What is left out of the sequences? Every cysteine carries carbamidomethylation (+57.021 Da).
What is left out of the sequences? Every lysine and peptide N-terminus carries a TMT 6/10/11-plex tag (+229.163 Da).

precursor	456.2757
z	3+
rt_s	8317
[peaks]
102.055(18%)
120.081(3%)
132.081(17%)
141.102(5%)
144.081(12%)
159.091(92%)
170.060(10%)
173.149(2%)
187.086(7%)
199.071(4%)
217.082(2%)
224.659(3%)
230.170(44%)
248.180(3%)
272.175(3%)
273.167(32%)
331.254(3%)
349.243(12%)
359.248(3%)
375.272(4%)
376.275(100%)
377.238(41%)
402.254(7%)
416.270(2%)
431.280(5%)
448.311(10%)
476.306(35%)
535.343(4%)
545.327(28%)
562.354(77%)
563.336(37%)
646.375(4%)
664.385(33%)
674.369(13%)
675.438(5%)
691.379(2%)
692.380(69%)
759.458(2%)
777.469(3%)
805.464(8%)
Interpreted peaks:
ion	m/z
y1 +K	376.275
y2 +W	562.354
y3 +L	675.438
b1 +F	377.238
b2 +V	476.306
b3 +S	563.336
b4 +E	692.380
b5 +L	805.464
y1-NH3	359.248
y2-NH3++	273.167
b3-H2O	545.327
b4-H2O	674.369
a1	349.243
a2	448.311
a3	535.343
a4	664.385
a5	777.469
internal-SE-H2O	199.071
internal-SE	217.082
immonium E	102.055
immonium F	120.081
immonium W	159.091
tag ion	230.170
Candidate peptides:
  FVSELWK (prob. 98%)
Modifications: only the fixed ones
Formula: C61[13C]8H105N11[15N]2O15
Calculated mass: 1365.8062 Da
Error: -0.7 ppm
Intensity explained: 88%
Source protein: Myosin-9 (Myh9, Q8VDD5)
Position in protein: 607-613

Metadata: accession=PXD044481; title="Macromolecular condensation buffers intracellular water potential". Taxonomy: Mus musculus. Experimental condition: material: primary lung fibroblasts; tmt channels: control, hypoosmotic, hyperosmotic, low temperature, high temperature (duplicates) mixed in one run. The digestion used trypsin. The peptide ions were fragmented by HCD; the mass spectrometer was Q Exactive.